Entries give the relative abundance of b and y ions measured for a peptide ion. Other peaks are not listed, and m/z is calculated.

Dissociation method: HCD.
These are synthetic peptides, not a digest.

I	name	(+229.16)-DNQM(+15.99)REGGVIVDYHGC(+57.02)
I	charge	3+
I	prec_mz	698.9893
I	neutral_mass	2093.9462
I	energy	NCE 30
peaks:
mz[179.05]=0.04 <y1>; mz[236.07]=0.13 <y2>; mz[345.20]=0.07 <b1>; mz[373.13]=0.24 <y3>;
mz[445.72]=0.02 <b5^2>; mz[459.24]=0.02 <b2>; mz[510.24]=0.02 <b6^2>; mz[536.19]=0.25 <y4>;
mz[567.26]=0.02 <b8^2>; mz[587.30]=0.02 <b3>; mz[616.80]=0.12 <b9^2>; mz[651.22]=0.04 <y5>;
mz[673.34]=0.17 <b10^2>; mz[681.32]=0.01 <y12^2>; mz[722.87]=0.07 <b11^2>; mz[750.29]=0.03 <y6>;
mz[780.39]=1.00 <b12^2>; mz[861.92]=0.37 <b13^2>; mz[863.37]=0.02 <y7>; mz[930.45]=0.02 <b14^2>
//

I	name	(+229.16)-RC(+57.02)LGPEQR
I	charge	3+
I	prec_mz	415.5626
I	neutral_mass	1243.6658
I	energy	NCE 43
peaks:
mz[175.12]=0.89 <y1>; mz[193.64]=0.24 <b1^2>; mz[265.14]=0.22 <y4^2>; mz[273.65]=0.25 <b2^2>;
mz[303.18]=0.73 <y2>; mz[358.71]=0.53 <b4^2>; mz[386.27]=0.16 <b1>; mz[407.23]=0.12 <b5^2>;
mz[432.22]=0.25 <y3>; mz[471.76]=0.18 <b6^2>; mz[529.27]=1.00 <y4>; mz[586.29]=0.41 <y5>;
mz[699.38]=0.33 <y6>; mz[859.41]=0.08 <y7>
//

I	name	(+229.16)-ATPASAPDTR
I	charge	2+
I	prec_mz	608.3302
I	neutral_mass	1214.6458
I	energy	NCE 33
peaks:
mz[175.12]=0.05 <y1>; mz[276.17]=1.00 <y2>; mz[301.21]=0.07 <b1>; mz[402.26]=0.16 <b2>;
mz[488.25]=0.01 <y4>; mz[570.34]=0.02 <b4>; mz[657.38]=0.04 <b5>; mz[728.41]=0.10 <b6>;
mz[814.41]=0.10 <y8>; mz[915.45]=0.04 <y9>; mz[940.49]=0.49 <b8>; mz[1041.54]=0.01 <b9>
//

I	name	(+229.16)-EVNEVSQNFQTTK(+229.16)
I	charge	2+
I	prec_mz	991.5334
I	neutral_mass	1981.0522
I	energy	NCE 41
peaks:
mz[359.21]=1.00 <b1>; mz[376.28]=0.37 <y1>; mz[458.28]=0.36 <b2>; mz[477.32]=0.27 <y2>;
mz[572.32]=0.47 <b3>; mz[578.37]=0.26 <y3>; mz[701.37]=0.76 <b4>; mz[706.43]=0.10 <y4>;
mz[800.44]=0.25 <b5>; mz[853.50]=0.08 <y5>; mz[887.47]=0.11 <b6>; mz[967.54]=0.06 <y6>;
mz[1015.53]=0.06 <b7>; mz[1095.60]=0.01 <y7>; mz[1129.57]=0.07 <b8>; mz[1182.63]=0.04 <y8>;
mz[1276.64]=0.02 <b9>; mz[1281.70]=0.01 <y9>
//

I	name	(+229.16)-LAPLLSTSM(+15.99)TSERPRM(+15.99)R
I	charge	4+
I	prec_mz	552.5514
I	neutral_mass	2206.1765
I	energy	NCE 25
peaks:
mz[175.12]=0.03 <y1>; mz[244.47]=0.01 <y5^3>; mz[343.25]=0.02 <b1>; mz[366.21]=0.07 <y5^2>;
mz[414.29]=0.34 <b2>; mz[428.20]=0.04 <y10^3>; mz[461.89]=0.10 <y11^3>; mz[474.25]=0.03 <y7^2>;
mz[490.90]=0.24 <y12^3>; mz[511.34]=0.02 <b3>; mz[524.77]=0.05 <y8^2>; mz[528.59]=0.22 <y13^3>;
mz[566.29]=0.05 <y14^3>; mz[598.29]=0.12 <y9^2>; mz[598.64]=0.02 <y15^3>; mz[624.43]=1.00 <b4>;
mz[629.35]=0.09 <b15^3>; mz[641.80]=0.24 <y10^2>; mz[692.33]=0.27 <y11^2>; mz[735.84]=0.80 <y12^2>;
mz[737.51]=0.22 <b5>; mz[792.39]=0.24 <y13^2>; mz[824.54]=0.05 <b6>; mz[848.93]=0.02 <y14^2>
//

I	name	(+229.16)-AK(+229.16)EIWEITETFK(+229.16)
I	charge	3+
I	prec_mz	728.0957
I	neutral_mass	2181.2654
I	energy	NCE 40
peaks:
mz[301.21]=0.06 <b1>; mz[329.74]=0.05 <b2^2>; mz[376.28]=0.47 <y1>; mz[394.26]=0.74 <b3^2>;
mz[450.80]=0.42 <b4^2>; mz[523.34]=0.29 <y2>; mz[543.84]=0.37 <b5^2>; mz[608.36]=1.00 <b6^2>;
mz[624.39]=0.35 <y3>; mz[658.47]=0.04 <b2>; mz[664.90]=0.18 <b7^2>; mz[715.43]=0.09 <b8^2>;
mz[753.43]=0.20 <y4>; mz[779.95]=0.03 <b9^2>; mz[787.51]=0.21 <b3>; mz[830.47]=0.03 <b10^2>;
mz[854.48]=0.37 <y5>; mz[900.59]=0.15 <b4>; mz[941.54]=0.02 <y11^2>; mz[967.57]=0.17 <y6>;
mz[1086.67]=0.10 <b5>; mz[1096.61]=0.10 <y7>; mz[1215.71]=0.15 <b6>; mz[1282.69]=0.07 <y8>;
mz[1328.80]=0.03 <b7>; mz[1395.77]=0.02 <y9>
//

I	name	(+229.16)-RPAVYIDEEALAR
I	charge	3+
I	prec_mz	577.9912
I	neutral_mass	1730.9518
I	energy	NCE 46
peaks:
mz[175.12]=0.97 <y1>; mz[193.64]=0.09 <b1^2>; mz[242.17]=0.02 <b2^2>; mz[246.16]=0.15 <y2>;
mz[277.68]=0.26 <b3^2>; mz[327.22]=0.18 <b4^2>; mz[359.24]=0.10 <y3>; mz[386.27]=0.27 <b1>;
mz[408.75]=0.29 <b5^2>; mz[430.28]=0.44 <y4>; mz[465.29]=0.10 <b6^2>; mz[483.32]=0.03 <b2>;
mz[522.81]=1.00 <b7^2>; mz[554.36]=0.15 <b3>; mz[559.32]=0.25 <y5>; mz[587.33]=0.36 <b8^2>;
mz[651.85]=0.20 <b9^2>; mz[653.43]=0.22 <b4>; mz[687.37]=0.03 <b10^2>; mz[688.36]=0.45 <y6>;
mz[803.39]=0.41 <y7>; mz[816.49]=0.19 <b5>; mz[916.47]=0.17 <y8>; mz[929.58]=0.03 <b6>;
mz[1044.60]=0.17 <b7>; mz[1079.54]=0.11 <y9>; mz[1173.65]=0.04 <b8>; mz[1178.61]=0.03 <y10>;
mz[1249.64]=0.02 <y11>; mz[1302.69]=0.04 <b9>; mz[1346.70]=0.05 <y12>
//

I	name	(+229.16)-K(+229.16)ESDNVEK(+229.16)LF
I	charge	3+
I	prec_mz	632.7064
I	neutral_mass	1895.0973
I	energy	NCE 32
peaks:
mz[166.09]=0.02 <y1>; mz[279.17]=0.02 <y2>; mz[294.22]=0.04 <b1^2>; mz[358.74]=0.13 <b2^2>;
mz[402.26]=0.05 <b3^2>; mz[459.77]=1.00 <b4^2>; mz[516.79]=0.29 <b5^2>; mz[566.32]=0.20 <b6^2>;
mz[587.43]=0.02 <b1>; mz[630.85]=0.28 <b7^2>; mz[636.43]=0.17 <y3>; mz[765.47]=0.19 <y4>;
mz[809.47]=0.02 <b8^2>; mz[864.54]=0.06 <y5>; mz[918.53]=0.04 <b4>; mz[978.58]=0.25 <y6>;
mz[1032.57]=0.03 <b5>; mz[1093.61]=0.02 <y7>; mz[1131.64]=0.03 <b6>; mz[1180.64]=0.04 <y8>;
mz[1260.68]=0.03 <b7>; mz[1309.68]=0.02 <y9>
//